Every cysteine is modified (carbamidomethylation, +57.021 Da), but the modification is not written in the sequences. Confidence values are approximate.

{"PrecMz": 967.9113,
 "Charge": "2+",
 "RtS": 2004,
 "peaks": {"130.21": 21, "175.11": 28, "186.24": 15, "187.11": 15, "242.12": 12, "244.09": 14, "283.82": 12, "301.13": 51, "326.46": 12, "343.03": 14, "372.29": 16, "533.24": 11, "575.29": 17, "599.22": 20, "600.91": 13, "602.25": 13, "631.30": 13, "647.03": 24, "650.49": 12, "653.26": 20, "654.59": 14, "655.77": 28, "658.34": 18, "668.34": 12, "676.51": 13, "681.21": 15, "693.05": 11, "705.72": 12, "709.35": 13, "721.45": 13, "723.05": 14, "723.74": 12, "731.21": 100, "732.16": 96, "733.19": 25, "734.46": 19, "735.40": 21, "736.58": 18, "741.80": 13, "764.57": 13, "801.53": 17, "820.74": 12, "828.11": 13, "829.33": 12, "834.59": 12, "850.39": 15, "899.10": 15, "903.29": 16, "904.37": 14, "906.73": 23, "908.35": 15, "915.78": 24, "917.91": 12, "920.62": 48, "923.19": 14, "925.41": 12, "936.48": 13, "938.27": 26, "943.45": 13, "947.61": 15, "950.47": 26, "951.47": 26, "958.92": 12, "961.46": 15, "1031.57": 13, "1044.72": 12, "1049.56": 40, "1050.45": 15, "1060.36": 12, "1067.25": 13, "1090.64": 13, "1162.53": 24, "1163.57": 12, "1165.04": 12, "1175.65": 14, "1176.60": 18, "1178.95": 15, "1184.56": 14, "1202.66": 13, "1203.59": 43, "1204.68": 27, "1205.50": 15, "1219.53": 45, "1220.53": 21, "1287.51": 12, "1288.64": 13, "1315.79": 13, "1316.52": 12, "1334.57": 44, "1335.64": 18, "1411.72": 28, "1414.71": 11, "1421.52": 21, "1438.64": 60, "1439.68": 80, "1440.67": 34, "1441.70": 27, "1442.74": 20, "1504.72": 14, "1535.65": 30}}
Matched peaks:
175.11	y1
186.24	b2
301.13	b3
372.29	a4
533.24	y4
734.46	y6
958.92	precursor-H2O++
1049.56	y8
1050.45	y8 iso1
1162.53	y9
1163.57	y9 iso1
1219.53	y10
1220.53	y10 iso1
1288.64	b12
1316.52	y11-H2O
1334.57	y11
1335.64	y11 iso1
1421.52	y12
1535.65	y13
Best match: ANDVNSN[Deamidated]GIEWSNENDR 95%
Molecular formula: C77H115N25O34
Calculated mass: 1933.8038 Da
Error: +2.2 ppm
Backbone bonds with an ion: 12 of 16
From protein: cGMP-inhibited 3',5'-cyclic phosphodiesterase 3B (PDE3B, Q13370)

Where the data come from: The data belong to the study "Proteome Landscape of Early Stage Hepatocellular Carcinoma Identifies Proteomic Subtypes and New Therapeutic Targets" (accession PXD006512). Origin (species): Homo sapiens. Tissue lysed in T-PER, FASP tryptic digestion, high-pH reversed-phase tip fractionation into 6 fractions; nanoLC (C18, 78 min gradient) on Orbitrap Fusion, label-free DDA with HCD and ion-trap MS2. Proteolysis was carried out with trypsin. Which instrument and fragmentation? Orbitrap Fusion and HCD. Low-resolution MS/MS; allow 0.5 m/z on fragment masses.